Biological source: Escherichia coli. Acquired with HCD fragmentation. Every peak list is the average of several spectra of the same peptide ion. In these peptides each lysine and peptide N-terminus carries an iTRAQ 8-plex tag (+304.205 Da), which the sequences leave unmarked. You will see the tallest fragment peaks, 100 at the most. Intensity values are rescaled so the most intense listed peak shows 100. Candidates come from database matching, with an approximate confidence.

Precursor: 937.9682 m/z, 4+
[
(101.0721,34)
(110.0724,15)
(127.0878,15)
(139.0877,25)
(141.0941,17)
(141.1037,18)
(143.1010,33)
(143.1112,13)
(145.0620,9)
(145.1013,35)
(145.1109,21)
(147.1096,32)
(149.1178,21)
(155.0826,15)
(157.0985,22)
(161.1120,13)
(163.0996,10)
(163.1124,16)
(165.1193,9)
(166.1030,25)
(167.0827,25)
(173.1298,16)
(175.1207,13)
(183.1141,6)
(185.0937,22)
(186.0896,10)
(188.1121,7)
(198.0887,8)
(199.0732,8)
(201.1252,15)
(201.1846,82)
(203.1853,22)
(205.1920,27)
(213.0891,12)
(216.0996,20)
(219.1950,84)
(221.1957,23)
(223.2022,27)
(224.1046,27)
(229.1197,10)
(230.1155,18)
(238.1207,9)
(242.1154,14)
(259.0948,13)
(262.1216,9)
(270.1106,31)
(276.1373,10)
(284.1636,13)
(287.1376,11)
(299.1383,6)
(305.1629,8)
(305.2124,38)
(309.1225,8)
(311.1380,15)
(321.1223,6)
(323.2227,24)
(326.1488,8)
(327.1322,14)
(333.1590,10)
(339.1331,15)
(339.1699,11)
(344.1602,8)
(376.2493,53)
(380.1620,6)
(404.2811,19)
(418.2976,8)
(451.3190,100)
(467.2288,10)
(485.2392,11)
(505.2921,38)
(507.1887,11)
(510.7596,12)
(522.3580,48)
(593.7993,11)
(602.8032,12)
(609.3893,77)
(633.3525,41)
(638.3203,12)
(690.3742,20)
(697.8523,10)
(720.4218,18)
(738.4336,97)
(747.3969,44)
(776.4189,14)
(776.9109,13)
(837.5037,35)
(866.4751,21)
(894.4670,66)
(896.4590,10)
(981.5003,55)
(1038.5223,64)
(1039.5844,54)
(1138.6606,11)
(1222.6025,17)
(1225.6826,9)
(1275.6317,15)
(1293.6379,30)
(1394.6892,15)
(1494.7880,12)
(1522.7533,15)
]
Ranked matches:
1. AEQGGFSGPSATQSQAGGFQGPN[Deamidated]GSVTTVESAK | confident, 99%
Modifications: deamidation on N23
Chemical formula: C145[13C]14H250N44[15N]2O58
Calculated mass: 3747.8437 Da
Share of listed intensity explained: 63%
Source protein: Protein YgiW (ygiW, P0ADU5)
Protein positions: 21-53
Taxon: Escherichia coli
Fragment matches: Imm-Q 101.0721, int GP-CO 127.0878, int SG 145.0620, int GP 155.0826, int PS-CO 157.0985, int PS-H2O 167.0827, int VT-CO 173.1298, int VT-H2O 183.1141, int PS 185.0937, int QG 186.0896, int QS-H2O 198.0887, int VT 201.1252, int PN[Deamidated] 213.0891, int QS 216.0996, int SGP-H2O 224.1046, int VE 229.1197, int TQ 230.1155, int SGP 242.1154, int GGF 262.1216, int GPN[Deamidated] 270.1106, int FQ 276.1373, int SQA 287.1376, tag ion 305.2124, int QSQ-H2O 326.1488, int GPN[Deamidated]G 327.1322, int GFQ 333.1590, int QSQ 344.1602, b1 376.2493, y1 451.3190, int PSATQ 485.2392, b2 505.2921, y2 522.3580, y3 609.3893, b3 633.3525, b4 690.3742, y4-H2O 720.4218, y4 738.4336, b5 747.3969, y13(2+) 776.4189, y13(2+) 13C 776.9109, y5 837.5037, a6 866.4751, b6 894.4670, b7 981.5003, b8 1038.5223, y7 1039.5844, y8 1138.6606, b10 1222.6025, y9 1225.6826, b11-H2O 1275.6317, b11 1293.6379, b12 1394.6892, y12 1494.7880, b13 1522.7533